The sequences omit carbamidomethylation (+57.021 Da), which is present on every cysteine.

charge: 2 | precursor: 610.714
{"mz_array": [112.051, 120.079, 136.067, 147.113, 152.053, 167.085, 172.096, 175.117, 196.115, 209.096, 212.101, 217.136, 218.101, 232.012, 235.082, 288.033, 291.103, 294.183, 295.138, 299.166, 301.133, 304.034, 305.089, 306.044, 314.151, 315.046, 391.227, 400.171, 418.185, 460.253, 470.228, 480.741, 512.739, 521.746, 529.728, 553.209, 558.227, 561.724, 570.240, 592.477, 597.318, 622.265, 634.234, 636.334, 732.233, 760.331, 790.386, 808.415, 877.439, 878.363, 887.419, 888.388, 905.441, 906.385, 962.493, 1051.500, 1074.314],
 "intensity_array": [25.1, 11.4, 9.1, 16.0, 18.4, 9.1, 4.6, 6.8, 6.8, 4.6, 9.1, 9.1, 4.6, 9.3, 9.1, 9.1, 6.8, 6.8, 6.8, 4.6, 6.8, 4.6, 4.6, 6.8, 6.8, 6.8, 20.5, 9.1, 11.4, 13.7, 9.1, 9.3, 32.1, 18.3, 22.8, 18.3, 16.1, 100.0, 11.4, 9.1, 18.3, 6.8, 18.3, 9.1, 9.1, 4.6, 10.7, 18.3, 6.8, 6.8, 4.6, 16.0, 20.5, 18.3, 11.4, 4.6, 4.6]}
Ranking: {"M[Oxidation]S[Phospho]PNHS[Phospho]PFK": "firm"}
Monoisotopic mass: 1219.4134 Da
Intensity explained: 38%
Measured neutral mass: 1219.413 Da
Order taken from the database: M1-S2, P3-H5
Peak identities: prec-H3PO4++ 561.724; y3 391.227; y5-H3PO4 597.318; y7-H3PO4 808.415; y7 906.385; y4 558.227; y1 147.113; y7-H2O 888.388; y4-H3PO4 460.253; immonium F 120.079; y2 294.183; b2 315.046; y5-H3PO4++ 299.166; b8 1074.314

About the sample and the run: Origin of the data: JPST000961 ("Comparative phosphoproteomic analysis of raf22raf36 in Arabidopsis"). The sample analysed here came from Arabidopsis thaliana. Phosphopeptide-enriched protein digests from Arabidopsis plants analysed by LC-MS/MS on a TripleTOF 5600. Proteins were proteolysed with trypsin. Spectrometer: TripleTOF 5600.